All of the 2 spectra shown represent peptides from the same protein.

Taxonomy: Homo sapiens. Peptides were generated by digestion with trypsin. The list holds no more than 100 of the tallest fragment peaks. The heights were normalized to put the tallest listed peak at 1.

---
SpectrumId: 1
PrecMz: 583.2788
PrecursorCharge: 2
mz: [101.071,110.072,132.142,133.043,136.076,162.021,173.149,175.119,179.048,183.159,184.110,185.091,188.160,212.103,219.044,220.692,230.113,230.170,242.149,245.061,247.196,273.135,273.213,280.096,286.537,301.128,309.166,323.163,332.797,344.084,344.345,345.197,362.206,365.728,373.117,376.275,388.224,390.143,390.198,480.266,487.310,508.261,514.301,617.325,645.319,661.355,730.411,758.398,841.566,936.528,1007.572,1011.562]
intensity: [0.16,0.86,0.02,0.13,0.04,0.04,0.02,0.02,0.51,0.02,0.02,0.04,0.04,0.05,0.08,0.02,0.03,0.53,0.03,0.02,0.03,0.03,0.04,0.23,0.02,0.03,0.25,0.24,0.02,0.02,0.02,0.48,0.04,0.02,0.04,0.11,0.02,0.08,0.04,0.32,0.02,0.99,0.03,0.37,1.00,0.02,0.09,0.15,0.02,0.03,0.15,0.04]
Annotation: [(645.32, "b3"), (508.26, "b2"), (110.07, "imm(H)"), (230.17, "whole tag"), (179.05, "y1"), (345.20, "b1"), (617.33, "a3"), (480.27, "a2"), (280.10, "y2"), (101.07, "imm(Q)"), (758.40, "b4"), (133.04, "imm(C(cam))"), (730.41, "a4"), (390.14, "y3-H2O"), (212.10, "int(QT-H2O)"), (136.08, "imm(Y)"), (230.11, "int(QT)"), (242.15, "int(LQ)"), (301.13, "int(YH)"), (273.14, "int(YH-CO)")]
Plausible peptides:
#1 [TMT6plex]-DYHLQTC[Carbamidomethyl], 0.98

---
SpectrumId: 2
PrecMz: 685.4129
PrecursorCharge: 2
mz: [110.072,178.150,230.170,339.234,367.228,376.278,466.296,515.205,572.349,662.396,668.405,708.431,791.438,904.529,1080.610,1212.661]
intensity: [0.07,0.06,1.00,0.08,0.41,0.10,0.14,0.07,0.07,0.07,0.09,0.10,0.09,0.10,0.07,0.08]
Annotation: [(230.17, "whole tag"), (367.23, "b1"), (466.30, "b2"), (708.43, "b4"), (376.28, "y1"), (904.53, "y6"), (791.44, "y5"), (339.23, "a1"), (110.07, "imm(H)"), (662.40, "y4")]
Plausible peptides:
#1 [TMT6plex]-HVLETANK[TMT6plex], 0.99

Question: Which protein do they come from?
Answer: Maternal embryonic leucine zipper kinase (MELK, Q14680).

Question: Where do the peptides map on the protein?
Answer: HVLETANK (74-81), DYHLQTC (162-168).

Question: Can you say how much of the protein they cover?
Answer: They account for 15 of the protein's 651 residues (2%).